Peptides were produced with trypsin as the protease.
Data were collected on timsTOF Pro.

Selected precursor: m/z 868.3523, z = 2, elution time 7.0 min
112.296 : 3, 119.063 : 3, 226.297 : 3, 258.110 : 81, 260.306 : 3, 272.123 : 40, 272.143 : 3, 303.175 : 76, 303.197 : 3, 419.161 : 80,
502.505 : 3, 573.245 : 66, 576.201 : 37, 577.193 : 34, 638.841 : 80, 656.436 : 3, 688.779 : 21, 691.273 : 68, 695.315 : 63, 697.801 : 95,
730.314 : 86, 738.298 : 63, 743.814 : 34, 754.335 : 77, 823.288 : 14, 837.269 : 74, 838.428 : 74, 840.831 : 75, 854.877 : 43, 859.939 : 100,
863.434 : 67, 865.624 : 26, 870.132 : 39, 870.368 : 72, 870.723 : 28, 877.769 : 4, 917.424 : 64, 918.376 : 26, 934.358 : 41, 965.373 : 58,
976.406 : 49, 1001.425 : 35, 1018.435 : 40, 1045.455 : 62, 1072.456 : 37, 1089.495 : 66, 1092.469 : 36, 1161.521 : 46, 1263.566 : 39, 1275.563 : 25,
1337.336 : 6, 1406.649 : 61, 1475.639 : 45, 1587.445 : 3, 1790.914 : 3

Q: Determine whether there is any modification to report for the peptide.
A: Yes. Reportable: carbamidomethylation on C11.

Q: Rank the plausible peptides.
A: MEAEDAATYYC[Carbamidomethyl]QQR
Confidence: 0.99

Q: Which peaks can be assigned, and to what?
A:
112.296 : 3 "?", 119.063 : 3 "?", 226.297 : 3 "?", 258.110 : 81 "?", 260.306 : 3 "?", 272.123 : 40 "?", 272.143 : 3 "?", 303.175 : 76 "y2", 303.197 : 3 "?", 419.161 : 80 "?",
502.505 : 3 "?", 573.245 : 66 "?", 576.201 : 37 "b5", 577.193 : 34 "?", 638.841 : 80 "?", 656.436 : 3 "?", 688.779 : 21 "?", 691.273 : 68 "?", 695.315 : 63 "?", 697.801 : 95 "?",
730.314 : 86 "?", 738.298 : 63 "?", 743.814 : 34 "?", 754.335 : 77 "y5", 823.288 : 14 "?", 837.269 : 74 "?", 838.428 : 74 "?", 840.831 : 75 "?", 854.877 : 43 "?", 859.939 : 100 "?",
863.434 : 67 "?", 865.624 : 26 "?", 870.132 : 39 "?", 870.368 : 72 "?", 870.723 : 28 "?", 877.769 : 4 "?", 917.424 : 64 "?", 918.376 : 26 "?", 934.358 : 41 "?", 965.373 : 58 "?",
976.406 : 49 "?", 1001.425 : 35 "y7-NH3", 1018.435 : 40 "y7", 1045.455 : 62 "?", 1072.456 : 37 "y8-NH3", 1089.495 : 66 "y8", 1092.469 : 36 "?", 1161.521 : 46 "?", 1263.566 : 39 "?", 1275.563 : 25 "y10",
1337.336 : 6 "?", 1406.649 : 61 "?", 1475.639 : 45 "y12", 1587.445 : 3 "?", 1790.914 : 3 "?"

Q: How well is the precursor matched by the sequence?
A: The calculated m/z comes out at 868.3562, for an error of -4.4 ppm.

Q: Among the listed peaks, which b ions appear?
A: b5.